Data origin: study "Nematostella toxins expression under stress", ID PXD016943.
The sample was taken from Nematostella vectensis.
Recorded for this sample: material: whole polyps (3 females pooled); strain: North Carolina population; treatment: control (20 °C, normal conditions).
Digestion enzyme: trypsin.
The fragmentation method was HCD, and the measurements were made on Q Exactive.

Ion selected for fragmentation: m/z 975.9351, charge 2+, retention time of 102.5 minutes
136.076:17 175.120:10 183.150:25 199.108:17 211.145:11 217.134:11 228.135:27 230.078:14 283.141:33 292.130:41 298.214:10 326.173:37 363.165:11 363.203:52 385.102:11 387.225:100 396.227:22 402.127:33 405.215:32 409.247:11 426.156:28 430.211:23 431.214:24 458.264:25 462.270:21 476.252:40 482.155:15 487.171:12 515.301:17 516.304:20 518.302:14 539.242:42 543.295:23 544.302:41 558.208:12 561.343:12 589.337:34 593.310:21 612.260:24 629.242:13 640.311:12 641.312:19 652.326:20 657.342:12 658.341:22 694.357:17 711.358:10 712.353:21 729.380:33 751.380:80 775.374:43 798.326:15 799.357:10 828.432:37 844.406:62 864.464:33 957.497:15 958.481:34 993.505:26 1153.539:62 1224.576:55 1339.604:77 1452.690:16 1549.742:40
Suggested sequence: GDNDPIDAC(cam)EIGTMVSTR, confident
Modified residues: carbamidomethylation on C9 | Elemental formula: C77H127N23O32S2 | Error: +5.0 ppm | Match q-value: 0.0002 | Protein match: Inorganic pyrophosphatase (NEMVEDRAFT_v1g191879, A7SNY2) | Protein positions: 116-133 | Neutral mass: 1949.856 Da | Order taken from the database: G1-D4, S16-T17
Peaks accounted for: 175.120 [y(1)]; 363.203 [y(3)]; 462.270 [y(4)]; 593.310 [y(5)]; 694.357 [y(6)]; 751.380 [y(7)]; 864.464 [y(8)]; 993.505 [y(9)]; 1153.539 [y(10)]; 1224.576 [y(11)]; 1339.604 [y(12)]; 1452.690 [y(13)]; 1549.742 [y(14)]; 775.374 [y(14)^2+]; 402.127 [b(4)]; 612.260 [b(6)]; 798.326 [b(8)]; 385.102 [b(4)-NH3]; 482.155 [b(5)-NH3]; 326.173 [internal-DPI]